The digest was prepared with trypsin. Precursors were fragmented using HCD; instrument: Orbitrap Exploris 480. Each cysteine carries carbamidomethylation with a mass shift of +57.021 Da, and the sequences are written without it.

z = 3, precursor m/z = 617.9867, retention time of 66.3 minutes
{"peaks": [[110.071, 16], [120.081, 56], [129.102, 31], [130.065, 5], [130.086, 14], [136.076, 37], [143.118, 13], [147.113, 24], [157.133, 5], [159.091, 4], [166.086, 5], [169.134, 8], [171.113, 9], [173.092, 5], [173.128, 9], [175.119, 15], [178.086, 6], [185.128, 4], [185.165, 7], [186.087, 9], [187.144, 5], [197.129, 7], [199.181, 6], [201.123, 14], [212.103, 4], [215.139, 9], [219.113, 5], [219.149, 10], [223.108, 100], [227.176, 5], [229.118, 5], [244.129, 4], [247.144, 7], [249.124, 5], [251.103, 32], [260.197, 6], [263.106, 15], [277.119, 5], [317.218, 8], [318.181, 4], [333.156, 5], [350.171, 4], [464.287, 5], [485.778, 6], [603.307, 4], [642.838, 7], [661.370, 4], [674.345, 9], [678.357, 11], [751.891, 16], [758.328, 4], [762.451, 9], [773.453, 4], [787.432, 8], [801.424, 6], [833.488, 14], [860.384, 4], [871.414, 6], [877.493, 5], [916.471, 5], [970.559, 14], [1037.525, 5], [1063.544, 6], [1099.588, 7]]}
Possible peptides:
#1 SYVFANAEHAANLFGLK [almost certain]
Modified residues: none | Elemental formula: C86H126N22O24 | Calculated monoisotopic mass: 1850.9315 Da | Share of listed intensity explained: 67%
Fragment annotation: 223.11 is a2, 120.08 is immonium F, 136.08 is immonium Y, 251.10 is b2, 129.10 is y1-H2O, 147.11 is y1, 110.07 is immonium H, 751.89 is y14(2+), 833.49 is y8, 130.09 is y1-NH3, 143.12 is int(GL-CO), 678.36 is y13(2+), 219.15 is int(VF-CO), 186.09 is int(AN), 762.45 is y7, 171.11 is int(GL), 317.22 is y3, 642.84 is y12(2+), 247.14 is int(VF), 1099.59 is y10, 485.78 is y9(2+), 801.42 is y15(2+), 260.20 is y2, 464.29 is y4, 219.11 is int(FA), 333.16 is int(FAN), 350.17 is b3, 318.18 is int(VFA)